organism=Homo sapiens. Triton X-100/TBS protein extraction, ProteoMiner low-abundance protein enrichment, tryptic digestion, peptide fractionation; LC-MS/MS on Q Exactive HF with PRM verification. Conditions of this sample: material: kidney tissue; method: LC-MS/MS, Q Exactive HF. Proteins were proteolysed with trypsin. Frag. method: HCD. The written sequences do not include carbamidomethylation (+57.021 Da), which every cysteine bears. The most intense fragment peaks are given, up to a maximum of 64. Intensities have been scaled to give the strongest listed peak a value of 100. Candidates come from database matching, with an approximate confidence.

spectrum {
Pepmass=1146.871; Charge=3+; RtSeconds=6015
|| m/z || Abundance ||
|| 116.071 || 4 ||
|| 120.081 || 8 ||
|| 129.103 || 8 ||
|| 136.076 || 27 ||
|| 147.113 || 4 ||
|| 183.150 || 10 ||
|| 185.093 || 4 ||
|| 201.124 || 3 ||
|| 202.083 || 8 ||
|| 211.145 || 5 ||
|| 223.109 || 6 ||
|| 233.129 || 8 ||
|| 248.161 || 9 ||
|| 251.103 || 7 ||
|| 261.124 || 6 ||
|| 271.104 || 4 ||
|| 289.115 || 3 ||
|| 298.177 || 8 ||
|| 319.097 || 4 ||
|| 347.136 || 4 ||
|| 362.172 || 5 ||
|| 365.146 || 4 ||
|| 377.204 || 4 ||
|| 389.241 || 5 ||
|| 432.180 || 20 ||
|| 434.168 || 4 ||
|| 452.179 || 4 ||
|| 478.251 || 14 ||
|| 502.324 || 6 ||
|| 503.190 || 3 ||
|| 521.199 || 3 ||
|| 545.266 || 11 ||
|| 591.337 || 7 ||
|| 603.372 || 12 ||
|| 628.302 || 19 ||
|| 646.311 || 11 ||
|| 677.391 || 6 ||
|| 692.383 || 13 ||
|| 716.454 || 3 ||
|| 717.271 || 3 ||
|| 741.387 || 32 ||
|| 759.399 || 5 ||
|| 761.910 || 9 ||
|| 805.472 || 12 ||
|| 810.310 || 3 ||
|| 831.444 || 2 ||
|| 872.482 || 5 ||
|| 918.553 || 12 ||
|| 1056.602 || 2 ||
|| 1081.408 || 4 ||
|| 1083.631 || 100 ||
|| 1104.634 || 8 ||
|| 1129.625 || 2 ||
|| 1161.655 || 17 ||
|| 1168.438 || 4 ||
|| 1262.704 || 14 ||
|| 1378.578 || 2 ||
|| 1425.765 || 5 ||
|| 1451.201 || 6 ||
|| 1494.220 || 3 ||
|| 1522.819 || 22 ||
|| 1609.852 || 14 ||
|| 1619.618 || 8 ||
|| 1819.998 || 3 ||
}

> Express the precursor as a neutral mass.
A neutral mass of 3437.591 Da follows from (m/z − 1.00728) × 3.

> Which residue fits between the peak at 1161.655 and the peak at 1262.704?
The difference is 101.049, which corresponds to threonine (T), residue mass 101.048.

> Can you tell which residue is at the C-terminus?
It is lysine (K).

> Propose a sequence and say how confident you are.
YSNSSGGSYDEDKNDPISPYTGWLLTITETK, probability 0.99

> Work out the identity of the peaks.
116.071 -> y_2-NH3(2+) | 129.103 -> y_1-H2O | 136.076 -> imm Y | 147.113 -> y_1 | 183.150 -> internal PI-CO | 185.093 -> internal SP | 201.124 -> internal IS | 202.083 -> internal SN | 211.145 -> internal PI | 223.109 -> a_2 | 233.129 -> internal PY-CO | 248.161 -> y_2 | 251.103 -> b_2 | 261.124 -> internal PY | 271.104 -> internal SNS-H2O | 289.115 -> internal SNS | 298.177 -> internal PIS | 347.136 -> b_3-H2O | 362.172 -> internal PYT | 365.146 -> b_3 | 377.204 -> y_3 | 434.168 -> b_4-H2O | 452.179 -> b_4 | 478.251 -> y_4 | 521.199 -> b_5-H2O | 591.337 -> y_5 | 692.383 -> y_6 | 761.910 -> y_13(2+) | 805.472 -> y_7 | 810.310 -> b_15(2+) | 918.553 -> y_8 | 1104.634 -> y_9 | 1161.655 -> y_10 | 1262.704 -> y_11 | 1425.765 -> y_12 | 1494.220 -> y_27(2+) | 1522.819 -> y_13 | 1609.852 -> y_14 | 1619.618 -> b_15 | 1819.998 -> y_16

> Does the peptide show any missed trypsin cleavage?
No cut occurred after K13, so the count is 1.

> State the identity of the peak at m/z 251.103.
Ion: b_2. m/z: 251.103. Corresponds to the first 2 residues (YS), charge 1+.

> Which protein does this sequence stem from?
Protein furry homolog (FRY, Q5TBA9), residues 1576 to 1606.